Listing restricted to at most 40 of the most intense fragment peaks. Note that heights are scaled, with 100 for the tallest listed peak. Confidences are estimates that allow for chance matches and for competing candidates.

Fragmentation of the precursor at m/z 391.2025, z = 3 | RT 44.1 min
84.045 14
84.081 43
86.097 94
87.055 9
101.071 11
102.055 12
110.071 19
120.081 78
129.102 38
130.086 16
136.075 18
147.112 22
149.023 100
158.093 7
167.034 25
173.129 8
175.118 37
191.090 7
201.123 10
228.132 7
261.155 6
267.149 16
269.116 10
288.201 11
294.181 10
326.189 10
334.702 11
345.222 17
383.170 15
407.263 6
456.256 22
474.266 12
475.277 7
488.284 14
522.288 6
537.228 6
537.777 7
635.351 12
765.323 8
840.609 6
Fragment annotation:
- y1 +K, 147.112
- y2 +F, 294.181
- y3 +L, 407.263
- y4 +D, 522.288
- y8^2+, 537.777
- b4, 537.228
- b4^2+, 269.116
- b6 +ID, 765.323
- b6^2+, 383.170
- y1-H2O, 129.102
- y1-NH3, 130.086
- Imm-Q-NH3, 84.045
- Imm-K-NH3, 84.081
- Imm-L/I, 86.097
- Imm-Q, 101.071
- Imm-H, 110.071
- Imm-F, 120.081
Leading candidate: PC(pam)HQIDLFK, probability 0.99
Matched intensity: 51%
Bonds covered: 6 of 8
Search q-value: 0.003
Order taken from the database: C2-Q4

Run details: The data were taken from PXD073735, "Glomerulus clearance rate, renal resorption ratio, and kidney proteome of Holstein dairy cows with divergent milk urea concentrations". Source species: Bos taurus. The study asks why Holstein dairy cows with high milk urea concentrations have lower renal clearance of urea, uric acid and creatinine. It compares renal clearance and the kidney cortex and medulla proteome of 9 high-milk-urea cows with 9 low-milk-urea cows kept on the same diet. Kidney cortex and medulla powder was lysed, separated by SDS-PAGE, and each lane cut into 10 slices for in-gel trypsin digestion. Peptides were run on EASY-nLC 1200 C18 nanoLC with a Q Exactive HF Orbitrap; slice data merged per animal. Experimental condition: strain: German Holstein; material: kidney cortex and medulla; medium: total mixed ration, 15% crude protein. Peptides were generated by digestion with trypsin. Instrument = Q Exactive HF.